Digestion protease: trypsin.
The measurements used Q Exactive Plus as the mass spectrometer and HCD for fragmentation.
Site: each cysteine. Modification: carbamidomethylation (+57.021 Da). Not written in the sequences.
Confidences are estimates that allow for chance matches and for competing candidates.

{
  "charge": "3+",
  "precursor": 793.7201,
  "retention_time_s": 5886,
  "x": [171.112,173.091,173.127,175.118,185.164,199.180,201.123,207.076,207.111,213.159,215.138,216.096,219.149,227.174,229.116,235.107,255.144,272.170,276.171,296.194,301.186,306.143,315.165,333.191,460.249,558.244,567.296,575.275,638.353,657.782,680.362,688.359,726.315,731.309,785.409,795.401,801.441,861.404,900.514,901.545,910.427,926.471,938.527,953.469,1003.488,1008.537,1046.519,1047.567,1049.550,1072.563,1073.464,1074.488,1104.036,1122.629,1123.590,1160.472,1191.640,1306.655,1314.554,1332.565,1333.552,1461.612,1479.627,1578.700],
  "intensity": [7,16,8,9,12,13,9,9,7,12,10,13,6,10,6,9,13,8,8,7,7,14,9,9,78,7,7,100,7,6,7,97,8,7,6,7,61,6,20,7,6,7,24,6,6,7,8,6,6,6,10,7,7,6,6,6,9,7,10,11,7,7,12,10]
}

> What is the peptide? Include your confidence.
ATDSAVLHDYDGSFVILDSTPR, 99%

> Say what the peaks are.
y1 +R	175.118
y2 +P	272.170
y4 +ST	460.249
y5 +D	575.275
y6 +L	688.359
y7 +I	801.441
y8 +V	900.514
y9 +F	1047.567
y11 +GS	1191.640
y12 +D	1306.655
y15++ +HDY	861.404
y19++	1046.519
y20++ +D	1104.036
b2 +AT	173.091
b8	795.401
b9 +D	910.427
b13	1332.565
b14 +F	1479.627
b15 +V	1578.700
y2-NH3	255.144
y5-NH3	558.244
b13-H2O	1314.554
b13-H2O++	657.782
b14-H2O	1461.612
b14-H2O++	731.309
internal-AV	171.112
internal-VL-CO	185.164
internal-IL-CO	199.180
internal-LD-CO	201.123
internal-SF-CO	207.111
internal-VL	213.159
internal-IL	227.174
internal-LD	229.116
internal-SF	235.107

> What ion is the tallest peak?
Peak at m/z 575.275, assigned y5: the last 5 residues (DSTPR), charge 1+.

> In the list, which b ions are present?
b2, b8, b9, b13, b14 and b15.